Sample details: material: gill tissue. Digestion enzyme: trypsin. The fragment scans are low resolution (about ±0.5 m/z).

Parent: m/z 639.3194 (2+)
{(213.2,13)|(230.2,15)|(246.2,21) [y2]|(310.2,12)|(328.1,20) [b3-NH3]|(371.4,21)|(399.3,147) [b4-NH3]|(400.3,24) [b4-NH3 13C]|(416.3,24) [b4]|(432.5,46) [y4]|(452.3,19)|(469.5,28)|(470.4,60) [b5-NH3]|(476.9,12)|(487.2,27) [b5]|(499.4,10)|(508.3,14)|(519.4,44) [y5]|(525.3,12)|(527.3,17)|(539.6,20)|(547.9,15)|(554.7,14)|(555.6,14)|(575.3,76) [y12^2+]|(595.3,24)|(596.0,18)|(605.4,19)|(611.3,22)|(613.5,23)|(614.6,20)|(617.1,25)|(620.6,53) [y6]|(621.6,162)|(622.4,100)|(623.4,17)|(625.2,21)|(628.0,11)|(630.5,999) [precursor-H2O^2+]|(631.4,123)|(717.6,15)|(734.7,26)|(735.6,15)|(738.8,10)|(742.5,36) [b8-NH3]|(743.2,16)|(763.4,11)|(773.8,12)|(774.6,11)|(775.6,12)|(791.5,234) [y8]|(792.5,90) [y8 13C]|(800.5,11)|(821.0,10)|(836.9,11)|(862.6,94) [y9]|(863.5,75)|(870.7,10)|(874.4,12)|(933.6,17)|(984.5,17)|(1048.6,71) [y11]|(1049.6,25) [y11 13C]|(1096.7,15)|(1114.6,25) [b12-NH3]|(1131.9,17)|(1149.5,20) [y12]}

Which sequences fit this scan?
1. QTDAAGNTSSVVK - confident, 99%

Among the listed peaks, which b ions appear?
b4 and b5.

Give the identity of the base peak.
What appears at m/z 630.5 is precursor-H2O^2+, namely the whole peptide after loss of water.

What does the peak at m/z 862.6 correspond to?
m/z 862.6, ion y9, the last 9 residues (AGNTSSVVK), charge 1+.